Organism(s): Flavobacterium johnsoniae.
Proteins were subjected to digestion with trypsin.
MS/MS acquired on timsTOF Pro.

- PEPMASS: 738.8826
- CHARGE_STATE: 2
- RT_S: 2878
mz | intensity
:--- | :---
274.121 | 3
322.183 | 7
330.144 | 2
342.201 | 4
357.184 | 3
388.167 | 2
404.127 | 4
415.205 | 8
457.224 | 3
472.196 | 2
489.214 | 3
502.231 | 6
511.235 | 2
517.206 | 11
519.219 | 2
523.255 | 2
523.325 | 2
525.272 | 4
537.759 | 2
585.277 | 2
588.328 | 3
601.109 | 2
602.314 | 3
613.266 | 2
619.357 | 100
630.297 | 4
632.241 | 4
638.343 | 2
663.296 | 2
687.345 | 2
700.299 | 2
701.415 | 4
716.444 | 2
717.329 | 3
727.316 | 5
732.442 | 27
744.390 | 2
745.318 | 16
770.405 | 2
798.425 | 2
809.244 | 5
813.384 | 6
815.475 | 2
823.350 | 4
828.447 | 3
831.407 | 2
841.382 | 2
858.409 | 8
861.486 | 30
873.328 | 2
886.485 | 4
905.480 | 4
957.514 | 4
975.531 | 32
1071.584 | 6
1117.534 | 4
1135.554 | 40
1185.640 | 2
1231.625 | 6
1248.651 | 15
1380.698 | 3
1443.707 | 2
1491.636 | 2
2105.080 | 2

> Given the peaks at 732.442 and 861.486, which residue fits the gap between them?
Measured gap 129.044 versus residue mass 129.043: a match to glutamate (E).

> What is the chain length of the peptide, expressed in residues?
The peptide has 12 residues.

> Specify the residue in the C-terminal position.
The residue is arginine (R).

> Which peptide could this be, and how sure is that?
DILC[+57.0215]NEIPTVFR
Certainty: high

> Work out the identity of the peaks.
274.121: internal LC[+57.0215]
322.183: y2+
342.201: b3+
388.167: internal LC[+57.0215]N
404.127: internal C[+57.0215]NE
502.231: b4+
517.206: internal LC[+57.0215]NE
619.357: y5+
717.329: a6+
727.316: b6-H2O+
732.442: y6+
745.318: b6+
841.382: b7-NH3+
858.409: b7+
861.486: y7+
957.514: y8-H2O+
975.531: y8+
1117.534: y9-H2O+
1135.554: y9+
1231.625: y10-NH3+
1248.651: y10+

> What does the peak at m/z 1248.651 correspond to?
That's y10+ at m/z 1248.651, in other words the last 10 residues (LCNEIPTVFR), charge 1+.

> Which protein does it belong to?
Uncharacterized membrane protein YeiH (SAMN05444388_10627, A0A1M7C3V0), residues 133 to 144.

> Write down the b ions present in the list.
b3, b4, b6 and b7.

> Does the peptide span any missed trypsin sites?
No site was missed.